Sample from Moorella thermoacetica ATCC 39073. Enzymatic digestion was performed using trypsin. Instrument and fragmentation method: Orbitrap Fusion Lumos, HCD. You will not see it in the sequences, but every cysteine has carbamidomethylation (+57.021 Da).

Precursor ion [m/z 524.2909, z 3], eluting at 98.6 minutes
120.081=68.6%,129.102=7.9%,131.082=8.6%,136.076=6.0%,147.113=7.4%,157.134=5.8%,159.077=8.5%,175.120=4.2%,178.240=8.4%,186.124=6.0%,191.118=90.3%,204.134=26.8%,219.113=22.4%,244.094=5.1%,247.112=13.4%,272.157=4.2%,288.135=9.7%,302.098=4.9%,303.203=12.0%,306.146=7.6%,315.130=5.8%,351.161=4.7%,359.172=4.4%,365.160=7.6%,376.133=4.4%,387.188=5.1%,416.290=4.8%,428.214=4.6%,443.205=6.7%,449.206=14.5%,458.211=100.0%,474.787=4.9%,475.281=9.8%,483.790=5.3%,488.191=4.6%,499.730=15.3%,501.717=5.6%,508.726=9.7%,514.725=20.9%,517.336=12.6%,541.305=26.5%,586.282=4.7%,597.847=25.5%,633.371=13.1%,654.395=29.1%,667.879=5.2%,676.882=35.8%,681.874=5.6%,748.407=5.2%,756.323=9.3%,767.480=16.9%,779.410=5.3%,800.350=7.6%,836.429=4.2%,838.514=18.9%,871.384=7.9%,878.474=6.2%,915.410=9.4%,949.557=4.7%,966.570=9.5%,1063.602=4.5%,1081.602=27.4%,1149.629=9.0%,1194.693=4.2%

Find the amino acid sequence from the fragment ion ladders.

Converting the precursor at m/z 524.2909 (3+) to neutral mass gives 1569.851 Da.

y series read C-terminus first; origin at water plus a proton (19.018):
y1 147.113: +128.095 = K
y2 204.134: +57.021 = G
y3 303.203: +99.069 = V
y4 416.290: +113.087 = L/I
y5 517.336: +101.046 = T
y6 654.395: +137.059 = H
y7 767.480: +113.085 = L/I
y8 838.514: +71.034 = A
y9 966.570: +128.056 = Q
y10 1081.602: +115.032 = D
y11 1194.693: +113.091 = L/I
Going from the last y ion to the whole peptide (MH+): 376.17 = a gap, not read here

b ions: N-terminus first, starting mass one proton (1.007):
b2 219.113: +218.106 = a gap that fits A + F (order open)
b3 306.146: +87.033 = S

b 306.146 plus y 1194.693 differs from the neutral mass plus two protons by 71.03 = A

The steps fix {218.106}SALDQALHTLVGK, where a mass stands for residues that they leave open. Read L as L or I.

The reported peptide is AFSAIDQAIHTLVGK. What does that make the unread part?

218.106 = AF (calculated 218.106)
Peptide mass: 1569.851 Da (calculated).

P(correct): 0.99
Assigned peaks: 147.11 = y1; 204.13 = y2; 303.20 = y3; 416.29 = y4; 517.34 = y5; 654.40 = y6; 767.48 = y7; 838.51 = y8; 966.57 = y9; 483.79 = y9^2; 1081.60 = y10; 541.31 = y10^2; 1194.69 = y11; 597.85 = y11^2; 633.37 = y12^2; 676.88 = y13^2; 219.11 = b2; 306.15 = b3; 129.10 = y1-18; 186.12 = y2-18; 949.56 = y9-17; 474.79 = y9-18^2; 475.28 = y9-17^2; 667.88 = y13-18^2; 288.14 = b3-18; 359.17 = b4-18; 191.12 = a2; 131.08 = internal SA-28; 159.08 = internal SA; 244.09 = internal DQ; 315.13 = internal DQA; 387.19 = internal SAID; 428.21 = internal AIDQ; 120.08 = Imm-F